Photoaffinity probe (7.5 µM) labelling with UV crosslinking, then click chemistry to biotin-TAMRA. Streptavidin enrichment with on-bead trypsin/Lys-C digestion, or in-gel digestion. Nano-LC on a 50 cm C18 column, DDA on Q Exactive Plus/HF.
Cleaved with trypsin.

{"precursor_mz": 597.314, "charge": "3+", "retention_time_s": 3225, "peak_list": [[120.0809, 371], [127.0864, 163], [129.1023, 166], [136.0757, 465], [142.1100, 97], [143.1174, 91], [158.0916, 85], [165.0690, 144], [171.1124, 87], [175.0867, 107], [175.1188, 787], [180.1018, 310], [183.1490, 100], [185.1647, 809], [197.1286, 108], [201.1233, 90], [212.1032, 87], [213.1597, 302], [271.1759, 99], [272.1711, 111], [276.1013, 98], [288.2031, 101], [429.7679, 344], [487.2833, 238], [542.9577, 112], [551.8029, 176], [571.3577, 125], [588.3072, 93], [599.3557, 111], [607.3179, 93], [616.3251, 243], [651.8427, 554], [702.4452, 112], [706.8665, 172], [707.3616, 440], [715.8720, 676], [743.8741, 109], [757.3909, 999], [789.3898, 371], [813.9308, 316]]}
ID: VLM[Oxidation]QAEEDRGPFIIR
ID confidence: 99%
Next best: n/a
Matched intensity: 69% | Bonds covered: 9 of 14 | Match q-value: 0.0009 | Source protein: protein-tyrosine-phosphatase (PTSG_00947, F2TXY6) | Protein positions: 368-382 | Protein's organism: Salpingoeca rosetta | Precursor neutral mass: 1788.920 Da
Identified fragments:
757.39  y13-CH4SO²⁺
185.16  a2
175.12  y1
715.87  y12²⁺
651.84  y11²⁺
707.36  y12-NH3²⁺
789.39  y13²⁺
120.08  Imm-F
429.77  y7²⁺
213.16  b2
616.33  y10²⁺
487.28  y8²⁺
551.80  y9²⁺
706.87  y12-H2O²⁺
288.20  y2
271.18  y2-NH3
276.10  int(M[Oxidation]Q)
607.32  y10-H2O²⁺
158.09  y1-NH3